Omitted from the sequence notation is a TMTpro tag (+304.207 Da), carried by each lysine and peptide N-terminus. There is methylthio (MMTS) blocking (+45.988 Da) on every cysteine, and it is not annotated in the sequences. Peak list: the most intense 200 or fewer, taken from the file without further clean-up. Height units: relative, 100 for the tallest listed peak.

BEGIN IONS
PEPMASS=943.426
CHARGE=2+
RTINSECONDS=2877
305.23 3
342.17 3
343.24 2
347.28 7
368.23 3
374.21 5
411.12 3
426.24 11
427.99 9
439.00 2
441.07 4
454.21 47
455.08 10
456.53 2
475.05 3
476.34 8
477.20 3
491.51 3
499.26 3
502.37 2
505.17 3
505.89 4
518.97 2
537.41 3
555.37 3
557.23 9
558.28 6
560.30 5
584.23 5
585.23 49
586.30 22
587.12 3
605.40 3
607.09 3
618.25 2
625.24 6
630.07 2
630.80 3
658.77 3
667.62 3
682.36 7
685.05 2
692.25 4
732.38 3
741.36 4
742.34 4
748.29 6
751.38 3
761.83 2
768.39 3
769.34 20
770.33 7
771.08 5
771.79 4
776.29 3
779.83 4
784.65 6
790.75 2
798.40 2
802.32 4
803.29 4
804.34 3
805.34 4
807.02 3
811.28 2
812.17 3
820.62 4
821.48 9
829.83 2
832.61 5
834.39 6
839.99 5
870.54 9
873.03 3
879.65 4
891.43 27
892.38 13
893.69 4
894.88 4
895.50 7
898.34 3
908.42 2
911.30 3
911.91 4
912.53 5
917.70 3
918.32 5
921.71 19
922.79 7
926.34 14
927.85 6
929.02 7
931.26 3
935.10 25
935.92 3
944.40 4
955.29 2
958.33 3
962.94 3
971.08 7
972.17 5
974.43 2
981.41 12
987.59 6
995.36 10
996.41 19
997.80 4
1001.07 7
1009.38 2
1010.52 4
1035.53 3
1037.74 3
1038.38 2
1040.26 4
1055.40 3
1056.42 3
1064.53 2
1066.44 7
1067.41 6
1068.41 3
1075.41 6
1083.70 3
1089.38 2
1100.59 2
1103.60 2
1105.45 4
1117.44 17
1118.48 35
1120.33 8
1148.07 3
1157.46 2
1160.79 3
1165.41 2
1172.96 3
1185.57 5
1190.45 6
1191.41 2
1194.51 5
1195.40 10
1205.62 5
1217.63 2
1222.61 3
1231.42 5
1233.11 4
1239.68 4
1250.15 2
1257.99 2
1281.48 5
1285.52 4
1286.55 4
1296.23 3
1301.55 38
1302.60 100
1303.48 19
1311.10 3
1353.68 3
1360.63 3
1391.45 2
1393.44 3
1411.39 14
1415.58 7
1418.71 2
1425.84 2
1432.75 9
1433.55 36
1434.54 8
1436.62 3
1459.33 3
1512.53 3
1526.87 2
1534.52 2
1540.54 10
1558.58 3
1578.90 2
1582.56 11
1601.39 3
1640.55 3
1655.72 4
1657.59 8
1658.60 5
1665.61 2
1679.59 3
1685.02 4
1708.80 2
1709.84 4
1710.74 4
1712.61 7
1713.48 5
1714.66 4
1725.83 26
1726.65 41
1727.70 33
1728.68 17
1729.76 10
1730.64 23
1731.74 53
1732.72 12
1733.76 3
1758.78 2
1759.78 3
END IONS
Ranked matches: {"CMPSPEAQSEETAR": "99%"}
Modified residues: only the fixed ones
Monoisotopic mass: 1884.8341 Da
Share of listed intensity explained: 24%
Cleavages seen: 9 of 13
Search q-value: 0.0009
Protein: WW domain-containing oxidoreductase (WWOX, Q9NZC7)
Position in protein: 382-395
Species: Homo sapiens
Measured neutral mass: 1884.837 Da
Residues whose order the peaks leave open: P5-E6, T12-R14
What each peak is: 347.28 y3, 426.24 a1, 454.21 b1, 455.08 b1 isotope, 557.23 a2, 585.23 b2, 586.30 b2 isotope, 682.36 b3, 692.25 y6, 741.36 a4, 751.38 b4-H2O, 769.34 b4, 770.33 b4 isotope, 802.32 y7-H2O, 891.43 y8, 892.38 y8 isotope, 995.36 b6, 1066.44 b7, 1067.41 b7 isotope, 1117.44 y10, 1194.51 b8, 1281.48 b9, 1301.55 y12, 1415.58 y13-NH3, 1432.75 y13

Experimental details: The sample was taken from Homo sapiens. Sample conditions: strain: neuroblastoma cell line expressing inducible ALK-BirA*; material: cells; extract: streptavidin pull-down of biotinylated proteins. Protein digestion was performed with trypsin. Acquisition: CID on Orbitrap Fusion Lumos. Low-resolution MS/MS; allow 0.5 m/z on fragment masses.